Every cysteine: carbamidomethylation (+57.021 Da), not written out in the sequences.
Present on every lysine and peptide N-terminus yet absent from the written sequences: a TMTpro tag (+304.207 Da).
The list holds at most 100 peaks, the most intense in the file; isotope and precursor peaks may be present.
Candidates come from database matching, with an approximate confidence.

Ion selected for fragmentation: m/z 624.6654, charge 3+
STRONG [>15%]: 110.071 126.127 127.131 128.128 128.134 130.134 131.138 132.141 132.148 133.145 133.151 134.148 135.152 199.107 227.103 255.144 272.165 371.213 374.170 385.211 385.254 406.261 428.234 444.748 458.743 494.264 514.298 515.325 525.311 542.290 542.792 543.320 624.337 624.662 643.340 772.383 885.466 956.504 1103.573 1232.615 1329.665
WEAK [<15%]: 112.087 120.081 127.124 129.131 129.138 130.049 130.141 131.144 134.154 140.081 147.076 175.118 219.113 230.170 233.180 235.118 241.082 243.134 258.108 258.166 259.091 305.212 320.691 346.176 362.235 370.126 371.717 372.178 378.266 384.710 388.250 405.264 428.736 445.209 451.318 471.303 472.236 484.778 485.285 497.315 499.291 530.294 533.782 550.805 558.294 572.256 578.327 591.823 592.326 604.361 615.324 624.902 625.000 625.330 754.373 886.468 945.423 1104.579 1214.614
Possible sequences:
* THPEFAIEEELPR - 0.99
Monoisotopic mass: 1870.9750 Da; Explained intensity: 77%; Backbone bonds with an ion: 11 of 12; Protein match: Plasma membrane calcium-transporting ATPase 4 (ATP2B4, P23634); Residues: 1168-1180; Cleavage: one end was not made by the enzyme; Residues the ladder does not order: L11-P12
Peak identities:
  543.32 b2
  385.21 b4^2
  1103.57 y9
  772.38 y6
  406.26 b1
  956.50 y8
  227.10 int PE
  199.11 int PE-28
  494.26 b6^2
  624.66 precursor^3
  272.17 b2^2
  515.33 a2
  885.47 y7
  110.07 imm H
  643.34 y5
  1329.67 y11
  133.15 reporter ion
  374.17 int PEF
  458.74 b5^2
  255.14 y2-17
  134.15 reporter ion
  131.14 reporter ion
  385.25 y3
  133.15 reporter ion
  132.15 reporter ion
  514.30 y4
  525.31 b2-18
  128.13 reporter ion
  1232.62 y10
  128.13 reporter ion
  135.15 reporter ion
  127.13 reporter ion
  126.13 reporter ion
  132.14 reporter ion
  130.13 reporter ion
  445.21 int PEFA
  134.15 reporter ion
  127.12 reporter ion
  129.13 reporter ion
  175.12 y1
  131.14 reporter ion
  130.14 reporter ion
  1214.61 y10-18
  305.21 intact tag
  754.37 y6-18
  378.27 a1
  625.00 precursor^3 isotope
  120.08 imm F
  615.32 b8^2
  372.18 int IEE
  129.14 reporter ion
  1104.58 y9 isotope
  550.81 b7^2
  259.09 int EE
  241.08 int EE-18
  625.33 precursor^3 2nd isotope
  219.11 int FA
  112.09 imm R-17
  243.13 int IE
  235.12 int HP
  320.69 b3^2
  886.47 y7 isotope
  558.29 int PEFAI

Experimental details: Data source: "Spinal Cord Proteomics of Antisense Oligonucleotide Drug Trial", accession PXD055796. Species of origin: Homo sapiens. The sample: run type: fraction series; material: spinal cord tissue; extract: high-pH reversed-phase peptide fraction; fraction: 43. Digestion protease: trypsin. Acquisition: HCD on Orbitrap Astral.